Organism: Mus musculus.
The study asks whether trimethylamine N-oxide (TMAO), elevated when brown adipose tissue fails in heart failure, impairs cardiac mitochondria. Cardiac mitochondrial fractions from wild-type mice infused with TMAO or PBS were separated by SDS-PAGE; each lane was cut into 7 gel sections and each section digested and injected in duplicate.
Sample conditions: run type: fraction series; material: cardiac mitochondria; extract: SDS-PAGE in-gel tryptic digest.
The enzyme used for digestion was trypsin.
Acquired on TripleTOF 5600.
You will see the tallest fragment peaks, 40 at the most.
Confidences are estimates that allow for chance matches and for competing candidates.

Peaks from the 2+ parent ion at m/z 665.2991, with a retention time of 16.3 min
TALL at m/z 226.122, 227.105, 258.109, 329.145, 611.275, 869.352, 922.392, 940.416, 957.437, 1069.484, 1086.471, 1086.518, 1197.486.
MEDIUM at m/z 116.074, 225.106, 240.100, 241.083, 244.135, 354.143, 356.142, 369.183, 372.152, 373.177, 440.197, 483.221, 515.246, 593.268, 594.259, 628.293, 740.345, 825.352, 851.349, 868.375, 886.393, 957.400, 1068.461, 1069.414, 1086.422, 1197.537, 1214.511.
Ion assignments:
373.18: y3
372.15: b3
628.29: b5
886.39: b7
957.44: b8
1086.47: b9
1214.51: b10
227.11: y2-NH3
356.14: y3-NH3
1069.48: y9-H2O
354.14: b3-H2O
483.22: b4-NH3
611.28: b5-NH3
868.38: b7-H2O
869.35: b7-NH3
940.42: b8-NH3
1068.46: b9-H2O
1197.49: b10-NH3
240.10: internal QE-H2O
258.11: internal QE
329.15: internal AEQ
515.25: internal EKQE
Top hit: QNEKQEEAEQP (confidence 80%); else QENKQEEAEQP (confidence 20%)